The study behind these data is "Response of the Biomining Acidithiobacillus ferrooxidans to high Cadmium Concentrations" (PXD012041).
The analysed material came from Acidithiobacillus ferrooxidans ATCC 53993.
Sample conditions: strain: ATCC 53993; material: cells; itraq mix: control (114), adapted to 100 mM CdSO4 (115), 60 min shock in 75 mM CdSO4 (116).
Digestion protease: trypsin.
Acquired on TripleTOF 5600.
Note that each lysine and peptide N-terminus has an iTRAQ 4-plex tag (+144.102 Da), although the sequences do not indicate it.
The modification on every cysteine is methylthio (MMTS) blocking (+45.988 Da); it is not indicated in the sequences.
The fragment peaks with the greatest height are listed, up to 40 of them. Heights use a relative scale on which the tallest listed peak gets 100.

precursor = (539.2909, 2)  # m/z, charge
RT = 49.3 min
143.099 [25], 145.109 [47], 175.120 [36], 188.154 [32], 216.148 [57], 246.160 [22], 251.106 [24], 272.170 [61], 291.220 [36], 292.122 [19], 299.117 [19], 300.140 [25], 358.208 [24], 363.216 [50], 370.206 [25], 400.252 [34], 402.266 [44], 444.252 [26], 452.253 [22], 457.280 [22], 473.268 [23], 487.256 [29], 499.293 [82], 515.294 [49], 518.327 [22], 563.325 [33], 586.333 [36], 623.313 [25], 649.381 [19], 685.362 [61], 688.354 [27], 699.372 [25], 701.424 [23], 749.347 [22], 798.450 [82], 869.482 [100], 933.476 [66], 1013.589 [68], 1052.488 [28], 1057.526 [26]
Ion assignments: 145.109 cleaved tag | 175.120 y1 | 188.154 a1 | 216.148 b1 | 246.160 y2 | 515.294 b4 | 586.333 b5 | 685.362 y7-CH4SO | 798.450 y8-CH4SO
Proposed sequence: ALADAVM(ox)AR
How sure: confident
Modified residues: oxidation on M7; Formula: C42[13C]3H80N13[15N]O14S; Monoisotopic mass: 1076.5770 Da; Mass error: -9.1 ppm; Intensity explained: 28%; Backbone bonds with an ion: 5 of 8; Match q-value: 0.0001; From protein: Ribosomal silencing factor RsfS (rsfS, A0A2W1K2G7); Taxon: Acidithiobacillus ferrooxidans; Order taken from the database: L2-D4, V6-M7